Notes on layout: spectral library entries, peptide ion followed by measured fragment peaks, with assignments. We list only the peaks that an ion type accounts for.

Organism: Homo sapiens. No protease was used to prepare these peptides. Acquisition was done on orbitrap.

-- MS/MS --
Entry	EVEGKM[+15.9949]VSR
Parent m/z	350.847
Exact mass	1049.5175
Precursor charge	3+
Peak m/z | INTENSITY | Ion
----- | ----- | -----
84.045 | 22 | immonium E-H2O
84.082 | 8 | immonium K-NH3
102.056 | 42 | a1
158.093 | 2 | y1-NH3
175.120 | 10 | y1
186.124 | 21 | internal-GK
201.124 | 22 | a2
211.108 | 15 | b2-H2O
229.120 | 2 | b2
245.125 | 3 | y2-NH3
262.151 | 33 | y2
286.680 | 5 | y5-CH4SO++
318.679 | 8 | y5++
361.220 | 30 | y3
444.257 | 50 | y4-CH4SO
508.256 | 33 | y4
629.372 | 30 | y6-CH4SO
804.404 | 100 | y7-H2O
822.412 | 17 | y7
Probability: 99%

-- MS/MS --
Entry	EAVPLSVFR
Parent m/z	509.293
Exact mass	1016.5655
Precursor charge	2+
Peak m/z | INTENSITY | Ion
----- | ----- | -----
72.082 | 17 | immonium V
86.097 | 9 | immonium L/I
120.082 | 2 | immonium F
173.093 | 7 | a2
175.120 | 3 | y1
183.077 | 6 | b2-H2O
183.150 | 9 | internal-PL-CO
187.108 | 4 | internal-SV
201.088 | 25 | b2
201.124 | 1 | internal-LS
211.144 | 4 | internal-PL
300.157 | 1 | b3
621.374 | 11 | y5
700.414 | 4 | y6-H2O
701.396 | 2 | y6-NH3
718.429 | 100 | y6
817.490 | 3 | y7
Probability: 90%